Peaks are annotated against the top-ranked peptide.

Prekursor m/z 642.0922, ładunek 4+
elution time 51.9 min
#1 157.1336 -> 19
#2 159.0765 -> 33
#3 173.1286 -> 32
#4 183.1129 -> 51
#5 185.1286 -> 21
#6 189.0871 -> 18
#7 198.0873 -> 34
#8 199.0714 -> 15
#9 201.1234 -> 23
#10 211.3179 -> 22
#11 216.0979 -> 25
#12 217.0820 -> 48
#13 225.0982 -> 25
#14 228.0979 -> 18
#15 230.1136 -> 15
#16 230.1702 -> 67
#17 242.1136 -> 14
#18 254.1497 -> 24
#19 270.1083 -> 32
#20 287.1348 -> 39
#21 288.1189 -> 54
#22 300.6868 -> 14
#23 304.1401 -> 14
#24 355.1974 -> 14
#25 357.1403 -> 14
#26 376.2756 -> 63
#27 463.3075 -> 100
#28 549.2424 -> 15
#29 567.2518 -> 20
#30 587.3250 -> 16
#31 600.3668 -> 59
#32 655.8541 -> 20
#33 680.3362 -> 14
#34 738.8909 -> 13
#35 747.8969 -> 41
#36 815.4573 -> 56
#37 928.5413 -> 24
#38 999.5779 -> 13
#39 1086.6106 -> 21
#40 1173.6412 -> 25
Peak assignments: 157.1336 AL-CO internal; 159.0765 SA internal; 173.1286 a2; 183.1129 b2-H2O; 185.1286 AL internal; 189.0871 SE-CO internal; 198.0873 SQ-H2O internal; 199.0714 SE-H2O internal; 201.1234 b2; 216.0979 SQ internal; 217.0820 SE internal; 225.0982 SH internal; 230.1136 SAA internal; 230.1702 intact tag; 254.1497 b3-H2O; 270.1083 ASE-H2O internal; 287.1348 GSAA internal; 288.1189 ASE internal; 300.6868 y3++; 376.2756 y1; 463.3075 y2; 567.2518 PSHSSA internal; 587.3250 y9++; 600.3668 y3; 655.8541 y10++; 738.8909 y12-H2O++; 747.8969 y12++; 815.4573 y5; 928.5413 y6; 999.5779 y7; 1086.6106 y8; 1173.6412 y9
Ranked matches:
1. LSASEALGSAALPSHSSAISQHSK[TMT6plex] [90%]
Modified residues: a TMT 6/10/11-plex tag on K24
Elemental formula: C106[13C]4H182N31[15N]O38
Theoretical neutral mass: 2564.3397 Da
Error: -0.0 ppm
Backbone bonds with an ion: 11 of 23
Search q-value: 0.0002
Protein match: Alpha-ketoglutarate dehydrogenase component 4 (Kgd4, Q9CQX8)
Protein positions: 33-56
Residues whose order the peaks leave open: L1-S2, A3-L12, P13-S14, S20-Q21

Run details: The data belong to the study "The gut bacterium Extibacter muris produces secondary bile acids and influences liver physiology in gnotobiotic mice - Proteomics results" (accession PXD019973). The sample was taken from Mus musculus. Recorded for this sample: material: liver. Protease: trypsin. Analysis was carried out on Q Exactive HF.